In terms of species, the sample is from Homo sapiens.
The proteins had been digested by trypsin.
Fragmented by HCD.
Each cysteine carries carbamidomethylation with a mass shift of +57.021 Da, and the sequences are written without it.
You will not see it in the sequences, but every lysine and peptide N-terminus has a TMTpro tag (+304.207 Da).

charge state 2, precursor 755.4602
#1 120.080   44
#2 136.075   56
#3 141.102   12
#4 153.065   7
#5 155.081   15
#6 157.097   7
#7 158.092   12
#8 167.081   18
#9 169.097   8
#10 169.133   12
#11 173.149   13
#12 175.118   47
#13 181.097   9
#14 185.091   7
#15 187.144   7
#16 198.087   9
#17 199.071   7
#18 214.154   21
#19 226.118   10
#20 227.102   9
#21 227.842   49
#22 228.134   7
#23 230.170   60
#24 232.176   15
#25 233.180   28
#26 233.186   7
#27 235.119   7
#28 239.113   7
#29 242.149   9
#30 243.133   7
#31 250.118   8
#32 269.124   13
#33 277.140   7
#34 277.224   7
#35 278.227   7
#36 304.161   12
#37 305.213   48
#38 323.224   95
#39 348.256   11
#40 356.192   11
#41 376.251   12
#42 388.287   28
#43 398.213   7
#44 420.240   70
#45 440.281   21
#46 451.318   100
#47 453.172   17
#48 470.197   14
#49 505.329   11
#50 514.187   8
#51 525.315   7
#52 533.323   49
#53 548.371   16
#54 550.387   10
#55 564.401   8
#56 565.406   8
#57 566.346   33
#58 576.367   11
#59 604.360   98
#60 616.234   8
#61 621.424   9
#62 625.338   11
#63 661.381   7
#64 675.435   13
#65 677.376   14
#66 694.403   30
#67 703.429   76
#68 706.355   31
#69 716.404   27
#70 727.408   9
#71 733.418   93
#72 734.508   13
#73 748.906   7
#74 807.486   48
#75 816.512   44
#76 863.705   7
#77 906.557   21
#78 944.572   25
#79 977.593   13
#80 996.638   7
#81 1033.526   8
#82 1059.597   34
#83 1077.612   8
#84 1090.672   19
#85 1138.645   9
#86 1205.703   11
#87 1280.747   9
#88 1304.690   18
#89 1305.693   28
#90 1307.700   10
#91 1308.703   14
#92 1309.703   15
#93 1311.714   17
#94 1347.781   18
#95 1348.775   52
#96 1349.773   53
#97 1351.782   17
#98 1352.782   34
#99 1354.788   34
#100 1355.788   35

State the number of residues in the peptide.
Number of residues: 8.

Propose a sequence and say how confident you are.
DLAVLQDK (99%)

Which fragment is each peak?
305.21 (intact tag), 420.24 (b1), 451.32 (y1), 505.33 (a2), 533.32 (b2), 566.35 (y2), 576.37 (a3), 604.36 (b3), 675.44 (a4), 677.38 (y3-NH3), 694.40 (y3), 703.43 (b4), 807.49 (y4), 816.51 (b5), 906.56 (y5), 944.57 (b6), 977.59 (y6), 1059.60 (b7), 1090.67 (y7)

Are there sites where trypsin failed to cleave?
Count: 0.

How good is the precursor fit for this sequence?
m/z calculated: 755.4602. Resulting error: -0.1 ppm.

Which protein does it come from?
Disabled homolog 2-interacting protein (DAB2IP, Q5VWQ8), residues 1041 to 1048.

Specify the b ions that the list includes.
b1, b2, b3, b4, b5, b6 and b7.